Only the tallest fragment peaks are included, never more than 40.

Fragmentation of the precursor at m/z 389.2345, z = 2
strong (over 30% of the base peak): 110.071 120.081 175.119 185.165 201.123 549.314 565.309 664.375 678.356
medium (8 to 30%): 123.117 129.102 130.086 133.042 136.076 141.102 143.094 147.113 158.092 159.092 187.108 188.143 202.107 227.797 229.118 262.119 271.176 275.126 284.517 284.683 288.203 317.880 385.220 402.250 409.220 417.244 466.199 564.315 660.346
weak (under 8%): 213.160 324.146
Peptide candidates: {"IVGVFSR": "95%"}
Mods: none
Formula: C36H60N10O9
Precursor mass error: -0.0 ppm
Intensity explained: 33%
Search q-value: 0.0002
Species: Mus musculus
Neutral mass: 776.454 Da
Fragment ions:
  175.119 y1
  409.220 y3
  565.309 y5
  664.375 y6
  213.160 b2
  158.092 y1-NH3
  185.165 a2
  120.081 F immonium

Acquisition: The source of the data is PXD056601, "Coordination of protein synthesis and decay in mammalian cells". The specimen is from Mus musculus. Peptides were produced with trypsin as the protease. Precursors were fragmented using HCD; instrument: Orbitrap Exploris 480.